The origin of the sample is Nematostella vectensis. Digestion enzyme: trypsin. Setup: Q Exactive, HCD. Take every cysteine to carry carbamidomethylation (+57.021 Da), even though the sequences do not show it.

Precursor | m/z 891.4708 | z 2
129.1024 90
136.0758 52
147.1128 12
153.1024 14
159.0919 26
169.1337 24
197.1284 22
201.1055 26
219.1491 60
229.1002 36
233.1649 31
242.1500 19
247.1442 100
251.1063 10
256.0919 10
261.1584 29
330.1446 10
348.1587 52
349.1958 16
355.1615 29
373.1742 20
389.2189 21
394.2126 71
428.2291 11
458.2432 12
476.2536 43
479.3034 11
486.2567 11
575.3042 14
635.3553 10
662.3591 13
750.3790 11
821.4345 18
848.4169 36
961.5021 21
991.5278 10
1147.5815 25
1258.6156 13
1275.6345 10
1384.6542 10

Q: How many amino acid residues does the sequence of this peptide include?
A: Its length is 15 residues.

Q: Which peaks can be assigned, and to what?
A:
y2 +MT: 251.1063
y3 +P: 348.1587
y4 +K: 476.2536
y6 +SV: 662.3591
y8 +GE: 848.4169
y9 +I: 961.5021
y10 +W: 1147.5815
y11 +Q: 1275.6345
b2 +FV: 247.1442
b3 +F: 394.2126
b5 +IQ: 635.3553
b6 +W: 821.4345
y3-H2O: 330.1446
y4-H2O: 458.2432
y11-NH3: 1258.6156
a2: 219.1491
internal-PM-CO: 201.1055
internal-PM: 229.1002
internal-FI-CO: 233.1649
internal-IQ: 242.1500
internal-FI: 261.1584
internal-GESV: 373.1742
internal-FIQ: 389.2189
internal-IQW: 428.2291
imm(W): 159.0919

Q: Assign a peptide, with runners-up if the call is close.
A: FVFIQWIGESVKPMT
P(correct): 99%

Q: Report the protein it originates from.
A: Coactosin-like protein (NEMVEDRAFT_v1g199483, A7RMX1), residues 261 to 275.